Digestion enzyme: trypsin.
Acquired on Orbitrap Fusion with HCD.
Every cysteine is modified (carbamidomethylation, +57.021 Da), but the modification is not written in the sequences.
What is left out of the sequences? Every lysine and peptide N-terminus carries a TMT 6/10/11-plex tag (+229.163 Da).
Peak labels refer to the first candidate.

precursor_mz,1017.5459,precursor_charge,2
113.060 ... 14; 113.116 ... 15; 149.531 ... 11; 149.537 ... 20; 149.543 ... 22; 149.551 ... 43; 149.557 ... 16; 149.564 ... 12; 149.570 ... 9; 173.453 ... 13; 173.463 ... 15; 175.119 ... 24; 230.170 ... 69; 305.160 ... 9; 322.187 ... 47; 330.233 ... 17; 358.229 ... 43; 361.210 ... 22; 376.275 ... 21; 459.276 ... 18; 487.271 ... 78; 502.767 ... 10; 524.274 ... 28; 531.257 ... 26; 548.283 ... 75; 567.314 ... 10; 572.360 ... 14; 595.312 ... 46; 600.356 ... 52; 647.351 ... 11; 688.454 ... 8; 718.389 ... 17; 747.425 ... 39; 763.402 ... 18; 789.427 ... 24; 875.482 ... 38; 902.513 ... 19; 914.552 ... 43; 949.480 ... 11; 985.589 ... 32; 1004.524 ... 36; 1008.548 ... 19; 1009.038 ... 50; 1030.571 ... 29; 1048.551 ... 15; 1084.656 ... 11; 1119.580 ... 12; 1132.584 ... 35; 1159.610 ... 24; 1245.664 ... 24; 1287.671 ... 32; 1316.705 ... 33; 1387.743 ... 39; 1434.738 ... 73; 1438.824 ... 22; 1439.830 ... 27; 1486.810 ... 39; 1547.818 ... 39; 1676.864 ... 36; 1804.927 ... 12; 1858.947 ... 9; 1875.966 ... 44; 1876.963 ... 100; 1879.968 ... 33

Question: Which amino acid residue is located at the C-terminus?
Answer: Arginine, R.

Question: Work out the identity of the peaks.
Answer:
y1: 175.119
y2: 322.187
y4: 548.283
y5: 647.351
y6: 718.389
y7: 789.427
y8: 902.513
y9: 1030.571
y10: 1159.610
y11: 1287.671
y12: 1434.738
y13: 1547.818
y14: 1676.864
b1: 358.229
b2: 487.271
b3: 600.356
b4: 747.425
b5: 875.482
b6: 1004.524
b7: 1132.584
b8: 1245.664
b9: 1316.705
b10: 1387.743
b11: 1486.810
y2-NH3: 305.160
y4-NH3: 531.257
a1: 330.233
a2: 459.276
a3: 572.360
p-H2O(2+): 1008.548
p-NH3(2+): 1009.038
intact tag: 230.170

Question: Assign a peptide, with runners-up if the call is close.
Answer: QEIFQEQLAAVPEFR
Reliability: almost certain
Also possible: none

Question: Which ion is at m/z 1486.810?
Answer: At m/z 1486.810: b11, corresponding to the first 11 residues (QEIFQEQLAAV), charge 1+.

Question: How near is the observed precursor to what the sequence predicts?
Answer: Compared with the calculated m/z (1017.5465), the error amounts to -0.6 ppm.

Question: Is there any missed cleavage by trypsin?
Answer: No missed sites.

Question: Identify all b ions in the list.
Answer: b1, b2, b3, b4, b5, b6, b7, b8, b9, b10 and b11.